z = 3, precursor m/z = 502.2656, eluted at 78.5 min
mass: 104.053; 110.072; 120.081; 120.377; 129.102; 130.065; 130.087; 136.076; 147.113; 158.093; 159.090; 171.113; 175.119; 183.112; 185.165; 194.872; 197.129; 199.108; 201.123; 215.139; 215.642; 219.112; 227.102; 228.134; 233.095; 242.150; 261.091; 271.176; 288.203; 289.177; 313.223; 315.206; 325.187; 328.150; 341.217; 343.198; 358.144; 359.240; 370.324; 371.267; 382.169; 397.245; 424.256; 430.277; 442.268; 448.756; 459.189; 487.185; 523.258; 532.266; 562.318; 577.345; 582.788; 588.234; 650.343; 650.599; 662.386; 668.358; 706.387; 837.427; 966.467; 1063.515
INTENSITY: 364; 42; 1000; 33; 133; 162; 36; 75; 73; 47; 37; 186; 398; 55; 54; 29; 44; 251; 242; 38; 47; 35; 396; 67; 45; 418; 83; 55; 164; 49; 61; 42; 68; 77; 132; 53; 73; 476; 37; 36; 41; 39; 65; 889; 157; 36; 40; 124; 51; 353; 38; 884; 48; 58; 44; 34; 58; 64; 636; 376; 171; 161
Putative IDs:
1) AGIVTPEMEFAAIR (high, 99%)
Molecular formula: C67H109N17O20S
Calculated mass: 1503.7755 Da
Precursor error: -0.4 ppm
Protein match: Phosphomethylpyrimidine synthase (thiC, A1B684)
Location: 127-140
Residues whose order the peaks leave open: A1-I3
Annotated peaks:
imm. F 120.08
y4+ 430.28
y5+ 577.35
y6+ 706.39
y3+ 359.24
b3+ 242.15
y1+ 175.12
int(PE) 227.10
y7+ 837.43
imm. M 104.05
y9++ 532.27
int(TP) 199.11
int(VT) 201.12
int(GI) 171.11
y8+ 966.47
y2+ 288.20
y9+ 1063.52
b5+ 442.27
b4+ 341.22
int(PEME) 487.19
int(EM) 261.09
int(TPE) 328.15
int(PEM) 358.14
b5-H2O+ 424.26
b7+ 668.36
a4+ 313.22
y2-NH3+ 271.18
int(VT-H2O) 183.11
y9-H2O++ 523.26
y5++ 289.18
y10++ 582.79
y1-NH3+ 158.09
y4++ 215.64
int(EM-CO) 233.10
b7-H2O+ 650.34
int(TPEM) 459.19
int(FA) 219.11

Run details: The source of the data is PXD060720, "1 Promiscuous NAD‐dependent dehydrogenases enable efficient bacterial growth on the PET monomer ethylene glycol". Species sampled: Paracoccus denitrificans SD1. Recorded for this sample: material: cells. Enzyme: trypsin. Measured on Orbitrap Exploris 480 (HCD).